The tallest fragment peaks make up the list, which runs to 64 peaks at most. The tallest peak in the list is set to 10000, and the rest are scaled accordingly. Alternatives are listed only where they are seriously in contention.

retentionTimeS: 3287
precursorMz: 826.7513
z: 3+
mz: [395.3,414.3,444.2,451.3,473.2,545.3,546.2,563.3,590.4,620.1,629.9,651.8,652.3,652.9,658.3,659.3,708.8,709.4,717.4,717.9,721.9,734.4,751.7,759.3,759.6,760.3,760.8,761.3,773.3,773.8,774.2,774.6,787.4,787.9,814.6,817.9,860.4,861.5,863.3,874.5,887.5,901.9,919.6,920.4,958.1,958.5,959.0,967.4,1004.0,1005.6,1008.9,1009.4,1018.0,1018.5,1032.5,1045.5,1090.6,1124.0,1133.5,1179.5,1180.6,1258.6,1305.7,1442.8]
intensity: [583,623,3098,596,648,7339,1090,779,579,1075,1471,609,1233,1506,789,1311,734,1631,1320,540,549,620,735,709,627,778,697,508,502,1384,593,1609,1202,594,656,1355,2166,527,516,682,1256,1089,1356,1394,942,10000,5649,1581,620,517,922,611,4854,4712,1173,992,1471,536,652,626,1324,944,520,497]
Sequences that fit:
- [+304.2071]-VSVATDGAQGDGASAGATITPDGR (0.99)
Modifications: a TMTpro tag on the N-terminus
Molecular formula: C95[13C]7H169N29[15N]2O40
Monoisotopic mass: 2477.2319 Da
Precursor error: +0.1 ppm
Matched intensity: 46%
Species: Streptomyces formicae
Observed mass: 2477.232 Da
Explained peaks:
  444.2 y4
  545.3 y5
  546.2 y5 iso1
  590.4 b3
  658.3 y6
  717.4 b13^2+
  759.3 y7
  787.4 b15-H2O^2+
  860.4 b17^2+
  887.5 y9
  901.9 b18-H2O^2+
  958.5 y10
  967.4 b19^2+
  1005.6 b8
  1008.9 b20-H2O^2+
  1018.0 b20^2+
  1045.5 y11
  1124.0 b22^2+
  1133.5 b9
  1305.7 b11

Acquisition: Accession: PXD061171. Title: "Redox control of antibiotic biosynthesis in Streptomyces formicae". In terms of species, the sample is from Streptomyces formicae. Recorded for this sample: material: whole-cell biomass; medium: SFM agar; time: 5 days growth. Enzyme: trypsin. Note that the data were acquired on Orbitrap Eclipse with CID fragmentation. Expect fragment mass errors of up to 0.5 m/z.